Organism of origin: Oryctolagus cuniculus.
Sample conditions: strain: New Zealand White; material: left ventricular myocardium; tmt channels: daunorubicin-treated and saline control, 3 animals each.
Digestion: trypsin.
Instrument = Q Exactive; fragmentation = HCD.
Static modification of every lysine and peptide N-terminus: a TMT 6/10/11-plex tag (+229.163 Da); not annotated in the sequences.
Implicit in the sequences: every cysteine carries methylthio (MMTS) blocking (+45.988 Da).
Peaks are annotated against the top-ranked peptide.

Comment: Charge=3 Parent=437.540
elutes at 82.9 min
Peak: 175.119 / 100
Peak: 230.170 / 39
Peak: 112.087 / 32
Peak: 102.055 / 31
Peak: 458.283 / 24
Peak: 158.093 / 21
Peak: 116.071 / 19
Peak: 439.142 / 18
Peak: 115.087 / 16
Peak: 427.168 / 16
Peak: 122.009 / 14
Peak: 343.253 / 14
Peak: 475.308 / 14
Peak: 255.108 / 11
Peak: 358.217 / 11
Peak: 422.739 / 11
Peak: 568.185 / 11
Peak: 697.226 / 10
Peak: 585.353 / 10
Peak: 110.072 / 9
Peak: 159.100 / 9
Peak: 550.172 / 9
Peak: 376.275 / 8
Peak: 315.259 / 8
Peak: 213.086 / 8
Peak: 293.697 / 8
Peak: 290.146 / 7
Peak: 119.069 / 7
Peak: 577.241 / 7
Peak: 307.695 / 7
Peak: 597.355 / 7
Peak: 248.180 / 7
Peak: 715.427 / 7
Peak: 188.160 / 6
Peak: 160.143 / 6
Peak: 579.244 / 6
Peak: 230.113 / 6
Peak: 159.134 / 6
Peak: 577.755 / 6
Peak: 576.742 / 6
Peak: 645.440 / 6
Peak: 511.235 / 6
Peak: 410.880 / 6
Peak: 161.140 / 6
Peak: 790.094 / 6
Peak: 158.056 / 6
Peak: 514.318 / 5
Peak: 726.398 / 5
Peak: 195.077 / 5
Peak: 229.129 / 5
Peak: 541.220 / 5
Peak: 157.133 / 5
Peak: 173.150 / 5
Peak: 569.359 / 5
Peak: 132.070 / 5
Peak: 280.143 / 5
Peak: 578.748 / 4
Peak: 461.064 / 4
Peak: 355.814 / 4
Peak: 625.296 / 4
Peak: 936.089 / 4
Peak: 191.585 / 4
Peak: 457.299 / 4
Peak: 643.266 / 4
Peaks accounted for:
175.119  y1
290.146  y2
439.142  y3
568.185  y4
697.226  y5
427.168  y6 2+
343.253  b1
458.283  b2
307.695  b3 2+
511.235  b6 2+
158.093  y1-NH3
550.172  y4-H2O
597.355  b3-NH3
726.398  b4-NH3
315.259  a1
102.055  imm. E
112.087  imm. R-NH3
230.170  tag ion
Possible sequences:
  IDREECDR (99%)
Mods: only the fixed ones | Bonds covered: 7 of 7 | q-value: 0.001 | Neutral mass: 1309.598 Da | Order not fixed by the main ion series: none